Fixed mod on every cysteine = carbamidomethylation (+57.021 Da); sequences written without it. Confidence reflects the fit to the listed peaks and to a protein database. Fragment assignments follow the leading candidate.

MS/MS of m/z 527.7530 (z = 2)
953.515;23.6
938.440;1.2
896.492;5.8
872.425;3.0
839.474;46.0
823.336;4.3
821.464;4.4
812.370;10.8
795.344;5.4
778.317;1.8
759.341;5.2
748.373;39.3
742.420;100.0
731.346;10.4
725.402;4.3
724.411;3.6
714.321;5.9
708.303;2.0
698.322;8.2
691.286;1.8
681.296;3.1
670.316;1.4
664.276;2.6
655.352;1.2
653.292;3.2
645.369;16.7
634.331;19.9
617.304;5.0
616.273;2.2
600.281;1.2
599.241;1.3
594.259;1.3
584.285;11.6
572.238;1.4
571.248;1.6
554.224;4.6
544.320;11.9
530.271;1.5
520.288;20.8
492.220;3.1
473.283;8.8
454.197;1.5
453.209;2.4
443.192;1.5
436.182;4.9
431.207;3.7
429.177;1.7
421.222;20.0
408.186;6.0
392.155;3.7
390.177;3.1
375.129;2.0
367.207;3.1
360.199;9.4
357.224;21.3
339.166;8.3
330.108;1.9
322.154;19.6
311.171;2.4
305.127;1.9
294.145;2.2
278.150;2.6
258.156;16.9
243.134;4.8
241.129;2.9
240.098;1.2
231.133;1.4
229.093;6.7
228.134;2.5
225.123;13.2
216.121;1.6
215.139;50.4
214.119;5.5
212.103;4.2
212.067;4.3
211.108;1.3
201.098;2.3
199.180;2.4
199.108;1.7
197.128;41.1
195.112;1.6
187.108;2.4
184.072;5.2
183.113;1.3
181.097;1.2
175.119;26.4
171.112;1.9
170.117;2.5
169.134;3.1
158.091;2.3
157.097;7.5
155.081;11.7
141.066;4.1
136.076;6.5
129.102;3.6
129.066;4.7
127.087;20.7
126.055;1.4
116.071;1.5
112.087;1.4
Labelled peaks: {"175.12": "y1+", "322.15": "y2+", "421.22": "y3+", "584.29": "y4+", "698.32": "y5+", "812.37": "y6+", "243.13": "b2+", "158.09": "y1-NH3+", "258.16": "y2-CH4SO+", "305.13": "y2-NH3+", "357.22": "y3-CH4SO+", "520.29": "y4-CH4SO+", "634.33": "y5-CH4SO+", "681.30": "y5-NH3+", "748.37": "y6-CH4SO+", "795.34": "y6-NH3+", "225.12": "b2-H2O+", "339.17": "b3-H2O+", "453.21": "b4-H2O+", "454.20": "b4-NH3+", "616.27": "b5-H2O+", "215.14": "a2+", "392.16": "int NNY", "112.09": "immonium R-NH3", "136.08": "immonium Y"}
Sequence: ELNNYVM(ox)R
How sure: 99%
Not ruled out: none close
Molecular formula: C44H71N13O15S; Calculated mass: 1053.4913 Da; Explained intensity: 40%; Backbone bonds with an ion: 6 of 7; Neutral mass: 1053.491 Da; Residues whose order the peaks leave open: E1-L2

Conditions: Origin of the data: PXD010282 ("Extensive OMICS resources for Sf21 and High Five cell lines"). Species listed for the study: Spodoptera frugiperda and Trichoplusia ni. Sample details: strain: Sf21; material: cells; extract: tryptic peptides, high pH reversed-phase prefractionated; method: MaxQuant Andromeda peak list, HCD FTMS. Peptides were generated by digestion with trypsin. Multiply charged fragments may be listed at their singly charged m/z, since the data were charge-deconvoluted.